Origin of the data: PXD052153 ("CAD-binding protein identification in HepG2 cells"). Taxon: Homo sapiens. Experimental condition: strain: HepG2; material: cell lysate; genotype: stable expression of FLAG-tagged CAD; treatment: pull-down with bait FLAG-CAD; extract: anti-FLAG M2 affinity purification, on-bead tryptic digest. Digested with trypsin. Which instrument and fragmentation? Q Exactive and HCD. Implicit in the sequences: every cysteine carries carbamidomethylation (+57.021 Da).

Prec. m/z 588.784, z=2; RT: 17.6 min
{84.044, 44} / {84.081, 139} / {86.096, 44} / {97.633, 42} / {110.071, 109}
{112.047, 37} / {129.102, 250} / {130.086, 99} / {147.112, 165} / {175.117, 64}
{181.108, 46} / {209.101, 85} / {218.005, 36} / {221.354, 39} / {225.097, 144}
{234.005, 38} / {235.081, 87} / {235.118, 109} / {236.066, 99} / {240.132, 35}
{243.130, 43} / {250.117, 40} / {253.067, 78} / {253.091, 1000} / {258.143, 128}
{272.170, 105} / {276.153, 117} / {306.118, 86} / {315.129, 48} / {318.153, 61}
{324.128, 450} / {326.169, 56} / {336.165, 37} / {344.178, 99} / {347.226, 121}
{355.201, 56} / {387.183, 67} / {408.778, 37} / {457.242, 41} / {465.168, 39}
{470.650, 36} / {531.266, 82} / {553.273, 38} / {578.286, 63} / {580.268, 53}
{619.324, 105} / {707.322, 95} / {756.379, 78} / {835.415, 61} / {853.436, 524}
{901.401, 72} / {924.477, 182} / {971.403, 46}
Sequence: DHAPHTLEEK
Est. probability: 0.99
PTMs: none; Molecular formula: C50H77N15O18; Share of listed intensity explained: 79%; Bond coverage: 7 of 9; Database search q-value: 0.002; Taxon: Homo sapiens; Specificity: one end was not made by the enzyme; Order not shown by the fragments: T6-E8
Annotated peaks:
147.112	y1
276.153	y2
619.324	y5
756.379	y6
853.436	y7
924.477	y8
531.266	y9^2
253.091	b2
324.128	b3
901.401	b8
129.102	y1-18
130.086	y1-17
258.143	y2-18
387.183	y3-18
235.081	b2-18
306.118	b3-18
225.097	a2
580.268	precursor-17^2
181.108	int. HA-28
209.101	int. HA
235.118	int. PH
243.130	int. LE
318.153	int. PHT-18
326.169	int. TLE-18
336.165	int. PHT
344.178	int. TLE
578.286	int. PHTLE
84.044	imm(E-18)
84.081	imm(K-17)
86.096	imm(L/I)
110.071	imm(H)